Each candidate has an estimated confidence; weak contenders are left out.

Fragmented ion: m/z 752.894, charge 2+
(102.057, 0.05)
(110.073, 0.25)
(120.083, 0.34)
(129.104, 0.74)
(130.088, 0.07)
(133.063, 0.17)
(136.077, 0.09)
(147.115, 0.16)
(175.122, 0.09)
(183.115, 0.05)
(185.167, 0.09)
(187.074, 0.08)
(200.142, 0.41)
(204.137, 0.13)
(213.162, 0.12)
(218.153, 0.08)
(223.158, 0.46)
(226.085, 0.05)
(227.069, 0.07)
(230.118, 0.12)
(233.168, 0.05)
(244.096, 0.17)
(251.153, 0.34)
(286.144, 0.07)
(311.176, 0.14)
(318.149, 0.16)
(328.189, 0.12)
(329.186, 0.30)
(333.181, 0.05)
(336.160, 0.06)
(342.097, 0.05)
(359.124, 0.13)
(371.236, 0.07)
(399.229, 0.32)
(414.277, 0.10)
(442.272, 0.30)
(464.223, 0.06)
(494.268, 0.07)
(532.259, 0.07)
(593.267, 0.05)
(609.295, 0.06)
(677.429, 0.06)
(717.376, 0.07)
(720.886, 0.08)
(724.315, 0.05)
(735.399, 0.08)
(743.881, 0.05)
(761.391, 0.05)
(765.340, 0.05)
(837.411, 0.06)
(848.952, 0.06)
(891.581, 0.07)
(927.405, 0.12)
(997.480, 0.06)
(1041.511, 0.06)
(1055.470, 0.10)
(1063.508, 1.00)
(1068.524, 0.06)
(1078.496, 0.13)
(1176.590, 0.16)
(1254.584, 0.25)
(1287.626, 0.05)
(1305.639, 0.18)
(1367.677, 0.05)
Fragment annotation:
147.115 y1 +K
218.153 y2 +A
494.268 y4 +EF
609.295 y5 +D
837.411 y7 +LD
1063.508 y9 +PE
532.259 y9(2+)
1176.590 y10 +L
1305.639 y11 +E
717.376 y12(2+) +K
200.142 b2 +AK
329.186 b3 +E
442.272 b4 +L
1287.626 b11
129.104 y1-H2O
130.088 y1-NH3
183.115 b2-NH3
311.176 b3-H2O
414.277 a4
743.881 precursor-H2O(2+)
371.236 int. KEL
102.057 Imm-E
120.083 Imm-F
Match: AKELPELDDEFAK
Posterior probability: 99%
Also possible: n/a
Mods: none
Intensity explained: 50%
Bond coverage: 9 of 12
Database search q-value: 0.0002
Neutral mass: 1503.773 Da
Stretches of unproven order: P5-E6, L7-D8, E10-F11
Likely interfering peptide: HIGEAGFSIEMEGK/2 at m/z 752.87, with y2 204.137, b2 251.153, y3 333.181, y4 464.223, y5 593.267, y9 997.480, b10 1041.511, y10 1068.524, y12 1254.584, y13 1367.677

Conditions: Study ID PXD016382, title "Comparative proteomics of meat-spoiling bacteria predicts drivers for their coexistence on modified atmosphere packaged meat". Sample details: material: bacterial cells; medium: meat simulation medium; time: exponential growth phase. The proteins had been digested by trypsin. Instrument and fragmentation method: Q Exactive HF-X, HCD.